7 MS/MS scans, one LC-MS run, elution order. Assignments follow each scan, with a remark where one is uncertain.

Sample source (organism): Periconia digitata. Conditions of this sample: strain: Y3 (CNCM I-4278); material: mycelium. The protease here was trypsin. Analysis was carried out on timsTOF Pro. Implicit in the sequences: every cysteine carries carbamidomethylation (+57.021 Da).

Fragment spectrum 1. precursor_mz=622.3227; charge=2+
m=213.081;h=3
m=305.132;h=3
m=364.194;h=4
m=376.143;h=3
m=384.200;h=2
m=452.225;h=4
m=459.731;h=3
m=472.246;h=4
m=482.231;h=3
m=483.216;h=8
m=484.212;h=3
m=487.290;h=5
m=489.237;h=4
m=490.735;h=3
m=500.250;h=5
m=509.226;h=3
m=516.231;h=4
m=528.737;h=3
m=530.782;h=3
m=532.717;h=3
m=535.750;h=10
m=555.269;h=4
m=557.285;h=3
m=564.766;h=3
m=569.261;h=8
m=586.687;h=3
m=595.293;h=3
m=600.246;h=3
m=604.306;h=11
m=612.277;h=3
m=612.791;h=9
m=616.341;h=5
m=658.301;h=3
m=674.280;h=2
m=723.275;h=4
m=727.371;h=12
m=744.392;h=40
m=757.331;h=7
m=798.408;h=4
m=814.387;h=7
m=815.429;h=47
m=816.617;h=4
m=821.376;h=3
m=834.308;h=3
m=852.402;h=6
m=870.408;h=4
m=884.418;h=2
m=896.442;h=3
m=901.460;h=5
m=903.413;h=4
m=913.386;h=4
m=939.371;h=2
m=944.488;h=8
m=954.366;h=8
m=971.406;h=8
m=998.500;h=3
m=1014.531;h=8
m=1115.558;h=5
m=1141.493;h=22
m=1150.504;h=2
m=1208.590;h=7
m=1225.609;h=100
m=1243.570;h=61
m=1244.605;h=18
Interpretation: QTAQAQEQLAR
Confidence in the match: near certain
Mods: none | Formula: C50H86N18O19 | Monoisotopic mass: 1242.6317 Da | Bond coverage: 8 of 10 | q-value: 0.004 | Precursor neutral mass: 1242.631 Da | Order taken from the database: Q8-L9, A10-R11
Peaks accounted for:
m=213.081;h=3 ?
m=305.132;h=3 ?
m=364.194;h=4 y6-NH3++
m=376.143;h=3 ?
m=384.200;h=2 ?
m=452.225;h=4 ?
m=459.731;h=3 ?
m=472.246;h=4 y8++
m=482.231;h=3 b5-H2O
m=483.216;h=8 b5-NH3
m=484.212;h=3 ?
m=487.290;h=5 y4
m=489.237;h=4 ?
m=490.735;h=3 ?
m=500.250;h=5 b5
m=509.226;h=3 ?
m=516.231;h=4 ?
m=528.737;h=3 ?
m=530.782;h=3 ?
m=532.717;h=3 ?
m=535.750;h=10 ?
m=555.269;h=4 ?
m=557.285;h=3 ?
m=564.766;h=3 ?
m=569.261;h=8 ?
m=586.687;h=3 ?
m=595.293;h=3 ?
m=600.246;h=3 ?
m=604.306;h=11 ?
m=612.277;h=3 ?
m=612.791;h=9 ?
m=616.341;h=5 y5
m=658.301;h=3 ?
m=674.280;h=2 ?
m=723.275;h=4 ?
m=727.371;h=12 y6-NH3
m=744.392;h=40 y6
m=757.331;h=7 b7
m=798.408;h=4 y7-NH3
m=814.387;h=7 ?
m=815.429;h=47 y7
m=816.617;h=4 ?
m=821.376;h=3 ?
m=834.308;h=3 ?
m=852.402;h=6 ?
m=870.408;h=4 ?
m=884.418;h=2 ?
m=896.442;h=3 ?
m=901.460;h=5 ?
m=903.413;h=4 ?
m=913.386;h=4 ?
m=939.371;h=2 ?
m=944.488;h=8 ?
m=954.366;h=8 ?
m=971.406;h=8 ?
m=998.500;h=3 b9
m=1014.531;h=8 y9
m=1115.558;h=5 y10
m=1141.493;h=22 ?
m=1150.504;h=2 ?
m=1208.590;h=7 ?
m=1225.609;h=100 ?
m=1243.570;h=61 ?
m=1244.605;h=18 ?

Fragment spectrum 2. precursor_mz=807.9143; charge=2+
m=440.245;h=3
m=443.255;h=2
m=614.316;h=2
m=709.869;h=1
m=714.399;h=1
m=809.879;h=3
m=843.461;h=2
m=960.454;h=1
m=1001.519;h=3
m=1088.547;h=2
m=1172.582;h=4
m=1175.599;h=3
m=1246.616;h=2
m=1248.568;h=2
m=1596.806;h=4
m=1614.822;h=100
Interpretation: PVATASSSAEGLTPAQK
Confidence in the match: very likely
Mods: none | Formula: C68H115N19O26 | Monoisotopic mass: 1613.8261 Da | Bond coverage: 7 of 16 | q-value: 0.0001 | Precursor neutral mass: 1613.814 Da | Order taken from the database: P1-V2, A3-T4, S8-A9, E10-T13, P14-K17
Peaks accounted for:
m=440.245;h=3 b5
m=443.255;h=2 y4
m=614.316;h=2 b7
m=709.869;h=1 y15++
m=714.399;h=1 ?
m=809.879;h=3 ?
m=843.461;h=2 y8
m=960.454;h=1 ?
m=1001.519;h=3 y10
m=1088.547;h=2 y11
m=1172.582;h=4 b13
m=1175.599;h=3 y12
m=1246.616;h=2 y13
m=1248.568;h=2 ?
m=1596.806;h=4 ?
m=1614.822;h=100 precursor

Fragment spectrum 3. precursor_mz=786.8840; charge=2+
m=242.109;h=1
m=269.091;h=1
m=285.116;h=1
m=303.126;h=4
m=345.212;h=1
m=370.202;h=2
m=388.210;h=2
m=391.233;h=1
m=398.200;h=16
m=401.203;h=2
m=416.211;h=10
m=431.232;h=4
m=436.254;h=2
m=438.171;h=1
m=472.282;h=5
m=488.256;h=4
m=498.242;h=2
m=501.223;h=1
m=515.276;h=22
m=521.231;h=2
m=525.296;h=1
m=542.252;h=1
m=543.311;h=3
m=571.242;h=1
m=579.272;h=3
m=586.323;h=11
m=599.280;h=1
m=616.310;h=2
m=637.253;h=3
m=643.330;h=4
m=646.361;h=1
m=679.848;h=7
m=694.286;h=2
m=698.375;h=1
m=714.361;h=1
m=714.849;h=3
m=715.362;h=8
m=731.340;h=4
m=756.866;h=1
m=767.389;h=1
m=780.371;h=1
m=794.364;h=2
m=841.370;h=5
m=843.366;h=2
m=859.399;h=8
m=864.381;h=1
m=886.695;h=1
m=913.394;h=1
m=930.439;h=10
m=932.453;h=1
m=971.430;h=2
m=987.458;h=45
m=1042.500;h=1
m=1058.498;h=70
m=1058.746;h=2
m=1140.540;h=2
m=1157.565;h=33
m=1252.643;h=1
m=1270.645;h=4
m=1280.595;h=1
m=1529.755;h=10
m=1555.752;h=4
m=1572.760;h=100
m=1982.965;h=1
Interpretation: (carb)-TASLVAGAQDQGHFK
Confidence in the match: very likely
Mods: carbamylation on the N-terminus | Formula: C67H105N21O23 | Monoisotopic mass: 1571.7692 Da | Bond coverage: 11 of 14 | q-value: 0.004 | Precursor neutral mass: 1571.753 Da | Order taken from the database: A2-S3, H13-K15
Peaks accounted for:
m=242.109;h=1 ?
m=269.091;h=1 ?
m=285.116;h=1 b3-H2O
m=303.126;h=4 b3
m=345.212;h=1 ?
m=370.202;h=2 ?
m=388.210;h=2 ?
m=391.233;h=1 ?
m=398.200;h=16 b4-H2O
m=401.203;h=2 ?
m=416.211;h=10 b4
m=431.232;h=4 y3
m=436.254;h=2 ?
m=438.171;h=1 internal DQGH
m=472.282;h=5 ?
m=488.256;h=4 y4
m=498.242;h=2 ?
m=501.223;h=1 ?
m=515.276;h=22 b5
m=521.231;h=2 y10-NH3++
m=525.296;h=1 ?
m=542.252;h=1 ?
m=543.311;h=3 ?
m=571.242;h=1 ?
m=579.272;h=3 ?
m=586.323;h=11 b6
m=599.280;h=1 y5-NH3
m=616.310;h=2 y5
m=637.253;h=3 ?
m=643.330;h=4 b7
m=646.361;h=1 ?
m=679.848;h=7 ?
m=694.286;h=2 ?
m=698.375;h=1 ?
m=714.361;h=1 b8
m=714.849;h=3 y14++
m=715.362;h=8 ?
m=731.340;h=4 y6
m=756.866;h=1 ?
m=767.389;h=1 ?
m=780.371;h=1 ?
m=794.364;h=2 ?
m=841.370;h=5 ?
m=843.366;h=2 ?
m=859.399;h=8 y7
m=864.381;h=1 ?
m=886.695;h=1 ?
m=913.394;h=1 y8-NH3
m=930.439;h=10 y8
m=932.453;h=1 ?
m=971.430;h=2 ?
m=987.458;h=45 y9
m=1042.500;h=1 ?
m=1058.498;h=70 y10
m=1058.746;h=2 ?
m=1140.540;h=2 y11-NH3
m=1157.565;h=33 y11
m=1252.643;h=1 y12-H2O
m=1270.645;h=4 y12
m=1280.595;h=1 ?
m=1529.755;h=10 ?
m=1555.752;h=4 ?
m=1572.760;h=100 precursor
m=1982.965;h=1 ?

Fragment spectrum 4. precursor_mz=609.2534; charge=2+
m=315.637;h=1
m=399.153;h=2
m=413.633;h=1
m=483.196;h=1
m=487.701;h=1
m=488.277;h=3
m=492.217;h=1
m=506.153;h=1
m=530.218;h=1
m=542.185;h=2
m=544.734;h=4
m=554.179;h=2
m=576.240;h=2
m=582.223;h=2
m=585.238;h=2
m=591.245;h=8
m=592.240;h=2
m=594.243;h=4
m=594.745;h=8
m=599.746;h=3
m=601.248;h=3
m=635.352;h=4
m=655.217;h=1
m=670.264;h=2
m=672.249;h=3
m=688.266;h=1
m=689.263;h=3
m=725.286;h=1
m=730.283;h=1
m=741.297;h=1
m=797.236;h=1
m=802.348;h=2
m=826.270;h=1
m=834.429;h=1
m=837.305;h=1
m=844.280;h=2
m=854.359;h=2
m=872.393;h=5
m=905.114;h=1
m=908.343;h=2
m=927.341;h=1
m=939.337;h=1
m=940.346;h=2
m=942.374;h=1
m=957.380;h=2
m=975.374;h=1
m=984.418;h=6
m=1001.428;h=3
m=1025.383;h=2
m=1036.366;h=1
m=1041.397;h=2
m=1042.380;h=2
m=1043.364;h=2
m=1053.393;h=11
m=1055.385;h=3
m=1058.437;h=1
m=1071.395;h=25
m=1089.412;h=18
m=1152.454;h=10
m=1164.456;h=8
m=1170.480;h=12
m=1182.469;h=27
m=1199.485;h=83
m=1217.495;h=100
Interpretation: ESEAIFGGINK and an iron(III) ion in place of three protons (+52.911 Da), position not fixed by the fragments
Confidence in the match: toss-up
Precursor neutral mass: 1216.492 Da
Peaks accounted for:
m=315.637;h=1 ?
m=399.153;h=2 ?
m=413.633;h=1 ?
m=483.196;h=1 ?
m=487.701;h=1 ?
m=488.277;h=3 ?
m=492.217;h=1 y9-H2O++
m=506.153;h=1 ?
m=530.218;h=1 ?
m=542.185;h=2 ?
m=544.734;h=4 y10++
m=554.179;h=2 ?
m=576.240;h=2 ?
m=582.223;h=2 ?
m=585.238;h=2 ?
m=591.245;h=8 ?
m=592.240;h=2 ?
m=594.243;h=4 ?
m=594.745;h=8 ?
m=599.746;h=3 ?
m=601.248;h=3 ?
m=635.352;h=4 y6
m=655.217;h=1 ?
m=670.264;h=2 ?
m=672.249;h=3 ?
m=688.266;h=1 ?
m=689.263;h=3 ?
m=725.286;h=1 ?
m=730.283;h=1 ?
m=741.297;h=1 ?
m=797.236;h=1 ?
m=802.348;h=2 ?
m=826.270;h=1 ?
m=834.429;h=1 ?
m=837.305;h=1 ?
m=844.280;h=2 ?
m=854.359;h=2 ?
m=872.393;h=5 ?
m=905.114;h=1 ?
m=908.343;h=2 ?
m=927.341;h=1 ?
m=939.337;h=1 b9-H2O
m=940.346;h=2 ?
m=942.374;h=1 ?
m=957.380;h=2 ?
m=975.374;h=1 ?
m=984.418;h=6 ?
m=1001.428;h=3 y9
m=1025.383;h=2 ?
m=1036.366;h=1 ?
m=1041.397;h=2 ?
m=1042.380;h=2 ?
m=1043.364;h=2 ?
m=1053.393;h=11 b10-H2O
m=1055.385;h=3 ?
m=1058.437;h=1 ?
m=1071.395;h=25 b10
m=1089.412;h=18 ?
m=1152.454;h=10 ?
m=1164.456;h=8 ?
m=1170.480;h=12 ?
m=1182.469;h=27 ?
m=1199.485;h=83 ?
m=1217.495;h=100 precursor

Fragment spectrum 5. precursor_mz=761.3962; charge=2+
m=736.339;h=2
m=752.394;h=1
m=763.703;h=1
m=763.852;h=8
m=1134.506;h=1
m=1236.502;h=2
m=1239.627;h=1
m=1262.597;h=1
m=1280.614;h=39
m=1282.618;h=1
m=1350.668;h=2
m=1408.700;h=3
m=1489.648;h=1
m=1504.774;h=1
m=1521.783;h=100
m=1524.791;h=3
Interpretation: LKPNEFQEFELK
Confidence in the match: likely
Precursor neutral mass: 1520.778 Da
Peaks accounted for:
m=736.339;h=2 ?
m=752.394;h=1 precursor-H2O++
m=763.703;h=1 ?
m=763.852;h=8 ?
m=1134.506;h=1 ?
m=1236.502;h=2 ?
m=1239.627;h=1 ?
m=1262.597;h=1 b10
m=1280.614;h=39 y10
m=1282.618;h=1 ?
m=1350.668;h=2 ?
m=1408.700;h=3 y11
m=1489.648;h=1 ?
m=1504.774;h=1 ?
m=1521.783;h=100 ?
m=1524.791;h=3 ?

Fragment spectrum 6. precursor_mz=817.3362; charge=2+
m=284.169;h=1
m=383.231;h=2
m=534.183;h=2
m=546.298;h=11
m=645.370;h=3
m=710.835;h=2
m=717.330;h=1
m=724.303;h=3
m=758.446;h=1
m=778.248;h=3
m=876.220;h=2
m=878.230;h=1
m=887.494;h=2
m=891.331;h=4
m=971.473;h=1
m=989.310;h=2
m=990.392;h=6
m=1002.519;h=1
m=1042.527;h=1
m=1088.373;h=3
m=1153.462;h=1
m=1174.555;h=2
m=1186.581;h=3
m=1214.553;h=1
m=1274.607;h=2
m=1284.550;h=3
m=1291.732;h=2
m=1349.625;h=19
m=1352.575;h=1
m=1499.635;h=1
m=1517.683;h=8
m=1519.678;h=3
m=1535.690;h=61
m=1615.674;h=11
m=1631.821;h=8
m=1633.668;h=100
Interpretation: DAYS(ph)DDELVYVHK
Confidence in the match: near certain
Mods: phosphorylation on S4 | Formula: C69H101N16O28P | Monoisotopic mass: 1632.6709 Da | Bond coverage: 9 of 12 | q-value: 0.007 | Precursor neutral mass: 1632.658 Da | Order taken from the database: D1-A2, S4-D5, H12-K13
Peaks accounted for:
m=284.169;h=1 y2
m=383.231;h=2 y3
m=534.183;h=2 b5-H3PO4
m=546.298;h=11 y4
m=645.370;h=3 y5
m=710.835;h=2 y12-H3PO4++
m=717.330;h=1 ?
m=724.303;h=3 y11++
m=758.446;h=1 y6
m=778.248;h=3 b7-H3PO4
m=876.220;h=2 b7
m=878.230;h=1 ?
m=887.494;h=2 y7
m=891.331;h=4 b8-H3PO4
m=971.473;h=1 ?
m=989.310;h=2 b8
m=990.392;h=6 b9-H3PO4
m=1002.519;h=1 y8
m=1042.527;h=1 ?
m=1088.373;h=3 b9
m=1153.462;h=1 b10-H3PO4
m=1174.555;h=2 ?
m=1186.581;h=3 y10-H3PO4
m=1214.553;h=1 ?
m=1274.607;h=2 ?
m=1284.550;h=3 y10
m=1291.732;h=2 ?
m=1349.625;h=19 y11-H3PO4
m=1352.575;h=1 ?
m=1499.635;h=1 ?
m=1517.683;h=8 ?
m=1519.678;h=3 ?
m=1535.690;h=61 ?
m=1615.674;h=11 ?
m=1631.821;h=8 ?
m=1633.668;h=100 precursor

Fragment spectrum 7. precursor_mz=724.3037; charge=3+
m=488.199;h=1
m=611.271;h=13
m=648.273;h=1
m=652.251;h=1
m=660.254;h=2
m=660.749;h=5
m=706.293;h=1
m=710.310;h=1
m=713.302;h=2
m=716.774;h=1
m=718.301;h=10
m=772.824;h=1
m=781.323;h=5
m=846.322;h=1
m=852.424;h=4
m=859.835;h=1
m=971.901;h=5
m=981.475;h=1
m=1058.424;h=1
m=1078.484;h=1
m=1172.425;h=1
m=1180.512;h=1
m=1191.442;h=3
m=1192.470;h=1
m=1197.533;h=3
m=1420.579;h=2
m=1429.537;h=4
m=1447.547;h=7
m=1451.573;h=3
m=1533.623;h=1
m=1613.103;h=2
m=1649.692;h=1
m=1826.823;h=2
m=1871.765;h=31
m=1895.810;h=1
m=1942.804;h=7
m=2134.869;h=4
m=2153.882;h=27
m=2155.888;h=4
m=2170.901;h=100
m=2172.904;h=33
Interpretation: EVAPGPEIQTDEQLSEYGR and an iron(III) ion in place of three protons (+52.911 Da), position not fixed by the fragments
Confidence in the match: toss-up
Precursor neutral mass: 2169.889 Da
Peaks accounted for:
m=488.199;h=1 ?
m=611.271;h=13 y5
m=648.273;h=1 y17+++
m=652.251;h=1 ?
m=660.254;h=2 ?
m=660.749;h=5 ?
m=706.293;h=1 ?
m=710.310;h=1 ?
m=713.302;h=2 ?
m=716.774;h=1 ?
m=718.301;h=10 precursor-H2O+++
m=772.824;h=1 ?
m=781.323;h=5 ?
m=846.322;h=1 b8
m=852.424;h=4 y7
m=859.835;h=1 ?
m=971.901;h=5 y17++
m=981.475;h=1 y8
m=1058.424;h=1 ?
m=1078.484;h=1 y9-H2O
m=1172.425;h=1 b11-H2O
m=1180.512;h=1 y10-NH3
m=1191.442;h=3 ?
m=1192.470;h=1 ?
m=1197.533;h=3 y10
m=1420.579;h=2 ?
m=1429.537;h=4 b13-H2O
m=1447.547;h=7 b13
m=1451.573;h=3 ?
m=1533.623;h=1 ?
m=1613.103;h=2 ?
m=1649.692;h=1 ?
m=1826.823;h=2 ?
m=1871.765;h=31 y16
m=1895.810;h=1 ?
m=1942.804;h=7 y17
m=2134.869;h=4 ?
m=2153.882;h=27 ?
m=2155.888;h=4 ?
m=2170.901;h=100 precursor
m=2172.904;h=33 ?